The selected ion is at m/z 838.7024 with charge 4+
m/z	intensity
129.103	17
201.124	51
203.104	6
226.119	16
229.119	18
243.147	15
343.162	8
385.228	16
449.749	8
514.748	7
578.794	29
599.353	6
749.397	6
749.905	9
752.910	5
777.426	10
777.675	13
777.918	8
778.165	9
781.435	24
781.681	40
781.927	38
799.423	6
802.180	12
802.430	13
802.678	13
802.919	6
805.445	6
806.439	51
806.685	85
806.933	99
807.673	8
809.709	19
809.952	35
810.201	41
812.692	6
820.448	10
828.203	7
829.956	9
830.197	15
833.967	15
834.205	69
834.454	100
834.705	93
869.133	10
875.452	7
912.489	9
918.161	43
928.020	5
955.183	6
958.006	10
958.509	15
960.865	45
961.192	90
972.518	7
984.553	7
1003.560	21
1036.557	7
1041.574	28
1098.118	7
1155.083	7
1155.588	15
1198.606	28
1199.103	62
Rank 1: DINKKFSVRYYLNLVLIDEEERRYFK isolated at M+1, probability 85%
Modifications: none | Elemental formula: C155H240N40O43 | Source protein: Vacuolar protein sorting-associated protein 26B (VPS26B, Q4G0F5)
Assignments:
129.103	17	y1-H2O
201.124	51	a2
203.104	6	?
226.119	16	?
229.119	18	b2
243.147	15	?
343.162	8	b3
385.228	16	y5²⁺
449.749	8	y6²⁺
514.748	7	?
578.794	29	y8²⁺
599.353	6	b5
749.397	6	y11²⁺
749.905	9	y11²⁺+i
752.910	5	?
777.426	10	?
777.675	13	?
777.918	8	?
778.165	9	?
781.435	24	?
781.681	40	?
781.927	38	?
799.423	6	?
802.180	12	?
802.430	13	?
802.678	13	?
802.919	6	?
805.445	6	?
806.439	51	?
806.685	85	?
806.933	99	?
807.673	8	?
809.709	19	?
809.952	35	?
810.201	41	?
812.692	6	?
820.448	10	?
828.203	7	?
829.956	9	?
830.197	15	?
833.967	15	?
834.205	69	parent-NH3⁴⁺
834.454	100	parent-NH3⁴⁺+i
834.705	93	parent-NH3⁴⁺+2i
869.133	10	y20³⁺
875.452	7	?
912.489	9	y14²⁺
918.161	43	y21³⁺
928.020	5	?
955.183	6	?
958.006	10	?
958.509	15	?
960.865	45	y22³⁺
961.192	90	y22³⁺+i
972.518	7	?
984.553	7	?
1003.560	21	y23³⁺
1036.557	7	?
1041.574	28	y24³⁺
1098.118	7	b18²⁺
1155.083	7	?
1155.588	15	?
1198.606	28	?
1199.103	62	?

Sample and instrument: The sample was prepared from Homo sapiens. The peptides result from digestion with trypsin. Note that fragmentation was by HCD.